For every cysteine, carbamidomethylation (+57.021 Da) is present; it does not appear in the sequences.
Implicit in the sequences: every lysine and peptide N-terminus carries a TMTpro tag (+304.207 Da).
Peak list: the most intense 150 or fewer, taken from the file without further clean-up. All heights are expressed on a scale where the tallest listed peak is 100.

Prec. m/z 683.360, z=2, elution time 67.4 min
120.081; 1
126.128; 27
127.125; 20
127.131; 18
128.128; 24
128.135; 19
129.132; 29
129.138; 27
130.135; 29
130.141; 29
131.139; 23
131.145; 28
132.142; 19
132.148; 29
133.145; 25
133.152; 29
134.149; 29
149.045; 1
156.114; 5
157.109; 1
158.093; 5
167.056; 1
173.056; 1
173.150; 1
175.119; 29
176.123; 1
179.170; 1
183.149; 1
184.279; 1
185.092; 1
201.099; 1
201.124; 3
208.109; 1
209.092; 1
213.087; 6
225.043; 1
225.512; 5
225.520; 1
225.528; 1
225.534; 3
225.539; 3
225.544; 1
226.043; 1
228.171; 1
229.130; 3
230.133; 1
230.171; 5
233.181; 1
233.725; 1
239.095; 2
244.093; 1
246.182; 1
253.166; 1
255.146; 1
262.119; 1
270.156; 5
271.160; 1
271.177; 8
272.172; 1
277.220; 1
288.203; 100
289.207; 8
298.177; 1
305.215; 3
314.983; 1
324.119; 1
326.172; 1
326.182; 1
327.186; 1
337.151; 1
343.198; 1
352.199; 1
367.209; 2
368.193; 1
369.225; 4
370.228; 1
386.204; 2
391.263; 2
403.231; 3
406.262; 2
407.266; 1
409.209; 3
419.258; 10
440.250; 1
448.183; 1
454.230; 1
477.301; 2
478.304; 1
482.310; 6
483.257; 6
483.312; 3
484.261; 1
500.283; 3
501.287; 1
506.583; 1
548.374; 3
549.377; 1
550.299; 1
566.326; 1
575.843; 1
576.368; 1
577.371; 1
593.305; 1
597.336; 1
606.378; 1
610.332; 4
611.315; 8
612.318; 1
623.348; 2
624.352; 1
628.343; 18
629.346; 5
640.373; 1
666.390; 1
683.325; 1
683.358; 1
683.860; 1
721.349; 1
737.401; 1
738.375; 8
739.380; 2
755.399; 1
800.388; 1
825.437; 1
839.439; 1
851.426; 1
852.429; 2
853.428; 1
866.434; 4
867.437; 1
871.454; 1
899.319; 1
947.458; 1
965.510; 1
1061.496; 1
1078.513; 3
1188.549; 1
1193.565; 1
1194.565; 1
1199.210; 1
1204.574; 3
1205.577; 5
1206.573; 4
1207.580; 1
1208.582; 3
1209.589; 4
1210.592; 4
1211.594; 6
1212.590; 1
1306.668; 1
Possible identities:
  NFGDQPDIR (0.99)
Molecular formula: C53[13C]7H93N15[15N]2O19
Calculated mass: 1364.7009 Da
Explained intensity: 82%
Bonds covered: 8 of 8
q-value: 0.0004
From protein: Splicing factor 3B subunit 3 (Sf3b3, E9PT66)
Residues: 260-268
Taxon: Rattus norvegicus
Neutral mass: 1364.705 Da
Annotation: 120.08: immonium F | 126.13: tag reporter | 127.13: tag reporter | 127.13: tag reporter | 128.13: tag reporter | 128.14: tag reporter | 129.13: tag reporter | 129.14: tag reporter | 130.14: tag reporter | 130.14: tag reporter | 131.14: tag reporter | 131.15: tag reporter | 132.14: tag reporter | 132.15: tag reporter | 133.15: tag reporter | 133.15: tag reporter | 134.15: tag reporter | 157.11: y1-H2O+ | 158.09: y1-NH3+ | 173.06: int GD | 175.12: y1+ | 176.12: y1+ isotope | 185.09: int PD-CO | 213.09: int PD | 244.09: int DQ | 271.18: y2-NH3+ | 288.20: y2+ | 289.21: y2+ isotope | 305.22: whole tag | 326.17: int PDI | 386.20: y3-NH3+ | 391.26: a1+ | 403.23: y3+ | 419.26: b1+ | 448.18: int FGDQ | 454.23: int QPDI | 483.26: y4-NH3+ | 484.26: y4-NH3+ isotope | 500.28: y4+ | 501.29: y4+ isotope | 566.33: b2+ | 610.33: y5-H2O+ | 611.32: y5-NH3+ | 612.32: y5-NH3+ isotope | 623.35: b3+ | 624.35: b3+ isotope | 628.34: y5+ | 629.35: y5+ isotope | 683.36: precursor++ | 683.86: precursor++ isotope | 721.35: b4-NH3+ | 738.38: b4+ | 739.38: b4+ isotope | 800.39: y7+ | 866.43: b5+ | 867.44: b5+ isotope | 947.46: y8+ | 1061.50: b7-NH3+ | 1078.51: b7+

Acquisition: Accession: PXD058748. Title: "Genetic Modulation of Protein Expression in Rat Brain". The sample was sourced from Rattus norvegicus. The sample: material: whole brain. The digesting enzyme was trypsin. The instrument in this experiment was Orbitrap Fusion; ions were fragmented by HCD.